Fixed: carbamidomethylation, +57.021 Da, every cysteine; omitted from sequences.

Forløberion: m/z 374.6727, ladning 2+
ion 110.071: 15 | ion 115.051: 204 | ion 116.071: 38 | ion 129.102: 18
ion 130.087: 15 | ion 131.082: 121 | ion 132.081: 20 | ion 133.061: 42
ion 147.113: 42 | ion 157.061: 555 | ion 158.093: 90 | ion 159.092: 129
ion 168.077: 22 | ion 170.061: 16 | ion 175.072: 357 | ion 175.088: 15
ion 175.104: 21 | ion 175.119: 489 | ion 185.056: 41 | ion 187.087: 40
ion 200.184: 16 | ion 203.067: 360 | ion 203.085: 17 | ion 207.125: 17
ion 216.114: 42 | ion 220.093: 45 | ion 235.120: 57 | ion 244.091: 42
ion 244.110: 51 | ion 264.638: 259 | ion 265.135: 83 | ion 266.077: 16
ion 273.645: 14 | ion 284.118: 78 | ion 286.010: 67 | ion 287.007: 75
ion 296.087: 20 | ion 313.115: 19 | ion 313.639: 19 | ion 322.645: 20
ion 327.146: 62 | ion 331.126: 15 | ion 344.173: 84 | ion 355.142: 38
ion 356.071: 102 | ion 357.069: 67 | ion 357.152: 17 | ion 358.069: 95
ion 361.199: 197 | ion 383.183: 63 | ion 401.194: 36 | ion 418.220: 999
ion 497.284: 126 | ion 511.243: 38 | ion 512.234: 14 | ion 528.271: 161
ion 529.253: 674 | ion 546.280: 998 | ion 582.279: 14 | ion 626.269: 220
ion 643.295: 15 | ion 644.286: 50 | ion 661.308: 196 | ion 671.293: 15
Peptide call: SDQGWR - 99%
Theoretical neutral mass: 747.3300 Da
Backbone bonds with an ion: 5 of 5
Protein match: SWI/SNF complex subunit SMARCC2 (SMARCC2, Q8TAQ2)
Location: 102-107
Observed mass: 747.331 Da
Residues whose order the peaks leave open: none
Peak annotations: y1 (175.119); y2 (361.199); y3 (418.220); y4 (546.280); y4++ (273.645); y5 (661.308); b2 (203.067); b3 (331.126); y1-NH3 (158.093); y2-NH3 (344.173); y3-NH3 (401.194); y4-H2O (528.271); y4-NH3 (529.253); y5-H2O (643.295); y5-NH3 (644.286); y5-NH3++ (322.645); b2-H2O (185.056); b3-H2O (313.115); a2 (175.072); internal GW-CO (216.114); internal DQ (244.091); internal GW (244.110); Imm-W (159.092)

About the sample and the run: Material from Homo sapiens was analysed. Enzyme used for proteolysis: trypsin. For these spectra the fragmentation method was HCD.